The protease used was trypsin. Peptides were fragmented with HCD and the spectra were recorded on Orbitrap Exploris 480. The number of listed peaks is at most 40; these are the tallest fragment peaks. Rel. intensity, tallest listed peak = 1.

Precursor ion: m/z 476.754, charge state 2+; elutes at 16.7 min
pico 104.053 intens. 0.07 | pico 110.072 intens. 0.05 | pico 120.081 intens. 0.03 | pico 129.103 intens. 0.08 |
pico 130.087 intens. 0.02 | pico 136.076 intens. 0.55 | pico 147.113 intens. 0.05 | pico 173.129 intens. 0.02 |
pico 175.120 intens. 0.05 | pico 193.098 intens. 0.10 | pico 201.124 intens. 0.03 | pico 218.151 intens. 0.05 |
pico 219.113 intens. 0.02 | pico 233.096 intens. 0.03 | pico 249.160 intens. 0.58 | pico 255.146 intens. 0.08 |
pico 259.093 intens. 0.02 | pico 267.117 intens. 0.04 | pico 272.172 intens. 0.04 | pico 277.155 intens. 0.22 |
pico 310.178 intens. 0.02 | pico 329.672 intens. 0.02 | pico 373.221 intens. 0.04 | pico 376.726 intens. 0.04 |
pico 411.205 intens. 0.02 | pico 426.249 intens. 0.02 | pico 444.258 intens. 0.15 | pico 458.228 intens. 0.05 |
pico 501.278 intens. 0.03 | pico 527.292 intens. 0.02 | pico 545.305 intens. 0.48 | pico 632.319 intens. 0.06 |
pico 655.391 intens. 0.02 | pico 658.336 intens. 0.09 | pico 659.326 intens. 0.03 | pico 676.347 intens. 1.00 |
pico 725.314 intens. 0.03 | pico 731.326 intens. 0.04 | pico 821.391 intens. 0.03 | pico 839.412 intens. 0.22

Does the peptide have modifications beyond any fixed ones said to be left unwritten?
No.

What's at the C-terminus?
R, arginine.

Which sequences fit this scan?
LYMTATPR
Estimated probability: 99%

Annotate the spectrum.
104.053 -> imm(M) | 136.076 -> imm(Y) | 175.120 -> y1 | 233.096 -> int(MT) | 249.160 -> a2 | 255.146 -> y2-NH3 | 272.172 -> y2 | 277.155 -> b2 | 329.672 -> y6-H2O 2+ | 373.221 -> y3 | 411.205 -> y7-H2O 2+ | 426.249 -> y4-H2O | 444.258 -> y4 | 527.292 -> y5-H2O | 545.305 -> y5 | 658.336 -> y6-H2O | 659.326 -> y6-NH3 | 676.347 -> y6 | 839.412 -> y7